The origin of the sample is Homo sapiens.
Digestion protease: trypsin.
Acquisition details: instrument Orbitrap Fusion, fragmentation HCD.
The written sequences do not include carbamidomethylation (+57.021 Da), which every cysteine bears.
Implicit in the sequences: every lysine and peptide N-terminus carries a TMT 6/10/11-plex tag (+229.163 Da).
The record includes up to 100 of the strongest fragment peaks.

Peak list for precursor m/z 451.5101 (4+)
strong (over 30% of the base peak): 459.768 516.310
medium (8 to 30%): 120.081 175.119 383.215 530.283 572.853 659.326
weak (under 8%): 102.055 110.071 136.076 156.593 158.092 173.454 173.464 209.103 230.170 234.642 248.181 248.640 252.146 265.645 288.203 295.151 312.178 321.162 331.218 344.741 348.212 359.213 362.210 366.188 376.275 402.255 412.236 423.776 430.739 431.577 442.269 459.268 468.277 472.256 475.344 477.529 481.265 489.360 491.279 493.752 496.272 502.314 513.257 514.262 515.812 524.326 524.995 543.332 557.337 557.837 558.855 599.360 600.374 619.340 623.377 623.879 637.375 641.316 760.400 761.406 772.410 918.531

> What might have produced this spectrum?
TKDDIIEFAHR (99%)

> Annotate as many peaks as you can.
- 102.055: imm E
- 110.071: imm H
- 120.081: imm F
- 156.593: y2++
- 158.092: y1-NH3
- 175.119: y1
- 209.103: internal-AH
- 230.170: tag ion
- 265.645: y4++
- 295.151: y2-NH3
- 312.178: y2
- 321.162: y5-H2O++
- 331.218: b1
- 344.741: b2++
- 366.188: y3-NH3
- 383.215: y3
- 402.255: b3++
- 459.768: b4++
- 513.257: y4-NH3
- 516.310: b5++
- 530.283: y4
- 572.853: b6++
- 637.375: b7++
- 641.316: y5-H2O
- 659.326: y5
- 772.410: y6
- 918.531: b4

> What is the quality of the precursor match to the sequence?
The error is +1.1 ppm relative to the theoretical m/z of 451.5096.

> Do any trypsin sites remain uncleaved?
1 altogether: after K2.

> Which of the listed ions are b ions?
b1, b2, b3, b4, b5, b6 and b7.

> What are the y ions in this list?
y1, y2, y3, y4, y5 and y6.